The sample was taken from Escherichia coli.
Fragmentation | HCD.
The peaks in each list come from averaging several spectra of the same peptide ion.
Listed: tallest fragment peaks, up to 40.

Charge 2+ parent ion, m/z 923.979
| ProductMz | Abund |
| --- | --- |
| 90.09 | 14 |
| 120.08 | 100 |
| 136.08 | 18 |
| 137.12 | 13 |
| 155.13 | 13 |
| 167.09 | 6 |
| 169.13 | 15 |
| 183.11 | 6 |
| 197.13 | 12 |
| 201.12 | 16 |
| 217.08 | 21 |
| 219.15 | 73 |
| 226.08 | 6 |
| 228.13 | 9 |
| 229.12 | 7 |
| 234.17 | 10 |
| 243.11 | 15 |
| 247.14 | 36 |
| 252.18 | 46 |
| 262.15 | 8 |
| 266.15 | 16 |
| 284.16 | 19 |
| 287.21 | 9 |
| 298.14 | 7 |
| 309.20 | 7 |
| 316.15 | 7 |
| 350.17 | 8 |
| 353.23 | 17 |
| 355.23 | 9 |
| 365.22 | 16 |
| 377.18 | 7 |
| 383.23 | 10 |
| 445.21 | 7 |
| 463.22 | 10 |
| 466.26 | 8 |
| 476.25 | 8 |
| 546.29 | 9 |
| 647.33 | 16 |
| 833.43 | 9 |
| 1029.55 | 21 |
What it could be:
- FVTDLNQPVSVYMTPK(+8)	very high, 99%
Modified residues: a heavy SILAC label on K16; Calculated mass: 1845.9426 Da; Explained intensity: 87%; Order not fixed by the main ion series: F1-V2, T3-D4, L5-Q7, P8-V9, S10-V11, Y12-M13
Peak annotations: 120.08 is Imm-F, 136.08 is Imm-Y, 137.12 is y1-H2O, 155.13 is y1, 169.13 is internal PV-CO, 183.11 is internal VT-H2O, 197.13 is internal PV, 201.12 is internal VT, 217.08 is internal TD, 219.15 is a2, 228.13 is internal LN, 229.12 is internal DL, 234.17 is y2-H2O, 243.11 is internal NQ, 247.14 is b2, 252.18 is y2, 266.15 is internal PVS-H2O, 284.16 is internal PVS, 298.14 is internal VTD-H2O, 316.15 is internal VTD, 350.17 is internal SVY, 353.23 is y3, 383.23 is internal PVSV, 445.21 is b4-H2O, 463.22 is b4, 466.26 is y4-H2O, 546.29 is internal PVSVY, 647.33 is y5, 833.43 is y7, 1029.55 is y9